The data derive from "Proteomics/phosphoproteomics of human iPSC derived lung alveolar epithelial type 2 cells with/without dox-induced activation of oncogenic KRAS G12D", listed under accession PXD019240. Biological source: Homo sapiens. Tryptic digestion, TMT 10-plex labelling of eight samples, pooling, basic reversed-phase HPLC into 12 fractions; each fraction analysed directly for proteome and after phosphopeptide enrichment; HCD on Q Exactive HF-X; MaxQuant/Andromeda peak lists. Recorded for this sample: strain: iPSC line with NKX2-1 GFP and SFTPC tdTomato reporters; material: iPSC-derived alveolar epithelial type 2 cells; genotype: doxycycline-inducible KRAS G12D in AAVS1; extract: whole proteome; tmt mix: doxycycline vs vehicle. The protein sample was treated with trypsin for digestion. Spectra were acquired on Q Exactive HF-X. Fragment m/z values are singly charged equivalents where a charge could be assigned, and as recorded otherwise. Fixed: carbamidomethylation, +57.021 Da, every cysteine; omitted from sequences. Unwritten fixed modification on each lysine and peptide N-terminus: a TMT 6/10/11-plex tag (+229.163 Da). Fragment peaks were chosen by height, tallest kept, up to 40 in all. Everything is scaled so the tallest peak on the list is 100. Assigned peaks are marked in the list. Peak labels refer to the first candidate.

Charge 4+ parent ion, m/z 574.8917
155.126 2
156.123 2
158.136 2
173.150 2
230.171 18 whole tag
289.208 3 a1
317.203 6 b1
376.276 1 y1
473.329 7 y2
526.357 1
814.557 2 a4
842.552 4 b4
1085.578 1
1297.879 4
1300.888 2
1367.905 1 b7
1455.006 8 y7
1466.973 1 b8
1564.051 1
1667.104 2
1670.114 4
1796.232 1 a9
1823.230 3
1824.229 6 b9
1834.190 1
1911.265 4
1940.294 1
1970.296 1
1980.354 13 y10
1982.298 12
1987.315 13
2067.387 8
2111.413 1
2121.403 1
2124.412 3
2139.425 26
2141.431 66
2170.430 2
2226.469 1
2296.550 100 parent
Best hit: SPAKPKAVKPK
P(correct): 99%
Not ruled out: none in contention
Mods: only the fixed ones
Taxon: Homo sapiens
Measured neutral mass: 2295.538 Da
Residues the ladder does not order: P2-K4, P5-A7